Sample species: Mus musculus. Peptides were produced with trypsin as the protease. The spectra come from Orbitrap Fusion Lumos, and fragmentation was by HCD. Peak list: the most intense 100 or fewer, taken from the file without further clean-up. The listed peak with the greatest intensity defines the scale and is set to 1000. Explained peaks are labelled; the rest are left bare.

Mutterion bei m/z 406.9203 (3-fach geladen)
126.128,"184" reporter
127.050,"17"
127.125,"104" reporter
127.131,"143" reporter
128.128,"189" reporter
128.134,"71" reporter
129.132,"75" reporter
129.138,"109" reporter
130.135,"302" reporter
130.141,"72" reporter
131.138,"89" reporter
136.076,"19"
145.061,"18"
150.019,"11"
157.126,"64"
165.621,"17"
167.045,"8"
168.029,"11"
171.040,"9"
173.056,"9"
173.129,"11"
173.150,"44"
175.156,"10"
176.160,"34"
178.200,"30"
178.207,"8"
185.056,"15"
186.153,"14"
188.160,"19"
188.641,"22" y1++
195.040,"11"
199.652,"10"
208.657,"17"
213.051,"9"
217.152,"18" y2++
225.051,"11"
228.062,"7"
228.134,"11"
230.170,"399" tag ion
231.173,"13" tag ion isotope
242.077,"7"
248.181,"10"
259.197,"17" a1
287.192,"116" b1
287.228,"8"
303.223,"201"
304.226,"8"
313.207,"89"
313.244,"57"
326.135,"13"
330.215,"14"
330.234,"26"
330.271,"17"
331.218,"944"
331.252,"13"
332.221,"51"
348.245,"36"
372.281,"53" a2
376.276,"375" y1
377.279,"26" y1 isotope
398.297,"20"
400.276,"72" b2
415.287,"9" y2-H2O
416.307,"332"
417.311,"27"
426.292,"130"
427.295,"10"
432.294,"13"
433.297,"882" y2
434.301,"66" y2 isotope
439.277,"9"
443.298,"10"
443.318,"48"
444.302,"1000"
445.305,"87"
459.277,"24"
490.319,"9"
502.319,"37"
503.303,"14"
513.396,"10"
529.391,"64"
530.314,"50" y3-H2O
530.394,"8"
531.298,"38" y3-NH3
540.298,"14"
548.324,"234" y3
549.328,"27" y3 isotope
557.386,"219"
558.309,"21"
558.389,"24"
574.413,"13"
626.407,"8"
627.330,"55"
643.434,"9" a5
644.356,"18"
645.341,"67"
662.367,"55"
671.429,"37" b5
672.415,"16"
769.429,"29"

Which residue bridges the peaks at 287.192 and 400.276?
For a gap of 113.084, the match is leucine or isoleucine (L/I), with residue mass 113.084.

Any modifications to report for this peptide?
Yes, this peptide has a TMT 6/10/11-plex tag on the N-terminus and a TMT 6/10/11-plex tag on K8.

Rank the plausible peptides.
(+229.16)-GLSLADGK(+229.16) - 90%